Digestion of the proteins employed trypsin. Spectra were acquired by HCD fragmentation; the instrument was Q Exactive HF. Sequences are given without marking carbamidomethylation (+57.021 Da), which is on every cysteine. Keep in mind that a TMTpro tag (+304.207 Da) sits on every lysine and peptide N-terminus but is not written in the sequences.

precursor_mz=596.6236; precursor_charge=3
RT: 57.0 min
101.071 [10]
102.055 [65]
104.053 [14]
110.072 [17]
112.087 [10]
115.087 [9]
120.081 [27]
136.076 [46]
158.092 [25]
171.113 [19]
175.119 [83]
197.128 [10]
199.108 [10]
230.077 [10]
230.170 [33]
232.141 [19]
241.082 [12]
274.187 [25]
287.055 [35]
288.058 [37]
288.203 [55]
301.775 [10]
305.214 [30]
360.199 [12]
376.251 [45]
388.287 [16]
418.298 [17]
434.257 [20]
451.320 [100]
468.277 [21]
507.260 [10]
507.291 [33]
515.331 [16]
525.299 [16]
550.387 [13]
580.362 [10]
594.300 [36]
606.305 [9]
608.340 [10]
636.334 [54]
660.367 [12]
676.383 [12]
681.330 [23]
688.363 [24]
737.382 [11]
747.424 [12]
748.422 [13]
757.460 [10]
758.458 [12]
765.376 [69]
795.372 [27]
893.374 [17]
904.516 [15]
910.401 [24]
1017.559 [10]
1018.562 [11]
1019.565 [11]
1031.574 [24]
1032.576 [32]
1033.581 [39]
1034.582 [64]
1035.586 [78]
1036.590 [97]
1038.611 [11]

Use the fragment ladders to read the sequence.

The precursor at m/z 596.6236 with charge 3+ has a neutral mass of 1786.849 Da.

Start at 19.018 (water plus a proton) and follow the y series from the C-terminus:
y1 175.119: +156.101 = R
y2 232.141: +57.022 = G
y3 360.199: +128.058 = Q
y5 594.300: +234.101 = a gap that could be A + Y, or F + S, or H + P
y6 681.330: +87.030 = S
y7 795.372: +114.042 = N
y8 910.401: +115.029 = D
Subtract the last y ion from the whole peptide (MH+): 877.46 = an open gap

b-ion ladder, read starting at the N-terminus, from a single proton (1.007):
b1 376.251: +375.244 = A with the terminal +304.21
b2 507.291: +131.040 = M
b3 636.334: +129.043 = E
b4 765.376: +129.042 = E

Between the cleavages of b 765.376 and y 910.401, by the precursor mass: 113.09 = L/I

These singly charged ions give only part of the sequence: AMEELDNS<234.101>QGR. Read L as L or I.

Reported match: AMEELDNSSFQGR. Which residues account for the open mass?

- SF: calculated 234.100, observed 234.101
The whole peptide comes to 1786.848 Da, against 1786.849 measured.

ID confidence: 99%
Annotation:
| m/z | ion |
|---|---|
| 101.071 | imm Q |
| 102.055 | imm E |
| 104.053 | imm M |
| 112.087 | imm R-NH3 |
| 120.081 | imm F |
| 158.092 | y1-NH3 |
| 175.119 | y1 |
| 232.141 | y2 |
| 305.214 | tag ion |
| 360.199 | y3 |
| 376.251 | b1 |
| 507.291 | b2 |
| 594.300 | y5 |
| 608.340 | a3 |
| 636.334 | b3 |
| 681.330 | y6 |
| 737.382 | a4 |
| 765.376 | b4 |
| 795.372 | y7 |
| 893.374 | y8-NH3 |
| 910.401 | y8 |